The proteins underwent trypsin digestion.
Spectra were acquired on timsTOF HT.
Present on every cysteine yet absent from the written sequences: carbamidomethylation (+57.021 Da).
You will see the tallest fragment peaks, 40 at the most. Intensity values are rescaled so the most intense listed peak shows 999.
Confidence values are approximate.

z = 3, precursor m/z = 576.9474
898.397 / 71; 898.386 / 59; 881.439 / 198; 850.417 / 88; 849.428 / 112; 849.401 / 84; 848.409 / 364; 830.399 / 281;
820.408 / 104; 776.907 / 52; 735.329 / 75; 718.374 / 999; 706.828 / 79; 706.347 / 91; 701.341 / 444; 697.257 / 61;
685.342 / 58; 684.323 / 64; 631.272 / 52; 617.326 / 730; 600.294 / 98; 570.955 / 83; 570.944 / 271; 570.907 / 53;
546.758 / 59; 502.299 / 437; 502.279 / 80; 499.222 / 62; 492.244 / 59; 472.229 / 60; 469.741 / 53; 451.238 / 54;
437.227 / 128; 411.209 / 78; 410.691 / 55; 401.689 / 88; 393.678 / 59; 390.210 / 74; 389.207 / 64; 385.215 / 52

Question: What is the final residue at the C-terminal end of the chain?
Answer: Aspartate (D).

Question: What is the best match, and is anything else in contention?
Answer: IWHYTFYTDLRVD - secure

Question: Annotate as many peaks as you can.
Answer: y4 502.299; y5 +D 617.326; y6 +T 718.374; y7 +Y 881.439; b3 +IWH 437.227; b4 +Y 600.294; b5 +T 701.341; b6 +F 848.409; y11-NH3^2+ 706.828; b6-H2O 830.399; precursor-H2O^3+ 570.944